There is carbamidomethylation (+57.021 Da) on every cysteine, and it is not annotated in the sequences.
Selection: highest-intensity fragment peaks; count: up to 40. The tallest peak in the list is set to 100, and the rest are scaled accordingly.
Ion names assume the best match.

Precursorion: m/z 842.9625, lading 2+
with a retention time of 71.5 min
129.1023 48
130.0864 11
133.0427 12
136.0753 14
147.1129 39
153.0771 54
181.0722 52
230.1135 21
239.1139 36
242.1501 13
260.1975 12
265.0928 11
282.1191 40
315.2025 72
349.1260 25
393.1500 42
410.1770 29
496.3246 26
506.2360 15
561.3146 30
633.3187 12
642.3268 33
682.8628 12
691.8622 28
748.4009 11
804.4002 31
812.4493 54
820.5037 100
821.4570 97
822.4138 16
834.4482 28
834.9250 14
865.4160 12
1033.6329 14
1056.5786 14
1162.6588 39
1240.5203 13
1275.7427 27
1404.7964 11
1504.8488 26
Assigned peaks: 129.10: y1-H2O | 130.09: y1-NH3 | 147.11: y1 | 153.08: a1 | 181.07: b1 | 230.11: TQ internal | 242.15: QI internal | 260.20: y2 | 282.12: b2 | 393.15: b3-NH3 | 410.18: b3 | 496.32: y4 | 506.24: b4-NH3 | 561.31: PNLHV internal | 820.50: y7 | 834.45: prec-NH3^2 | 865.42: b7 | 1162.66: y10 | 1275.74: y11 | 1504.85: y13
Best hit: [Carbamyl]-HTQIENVPNLHVIK
Confidence: probable, 85%
Also possible: nothing close
PTMs: carbamylation on the N-terminus
Theoretical neutral mass: 1683.9057 Da
Explained intensity: 56%
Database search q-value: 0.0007
Protein match: Plectin/eS10 N-terminal domain-containing protein (NEMVEDRAFT_v1g239161, A7RLM9)
Protein positions: 32-45
Taxon: Nematostella vectensis
Measured neutral mass: 1683.910 Da
Order not fixed by the main ion series: E5-V7, P8-L10, H11-V12

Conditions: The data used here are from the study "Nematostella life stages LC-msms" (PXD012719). The specimen is from Nematostella vectensis. Enzymatic digestion was performed using trypsin. Spectra were recorded on Q Exactive using HCD fragmentation.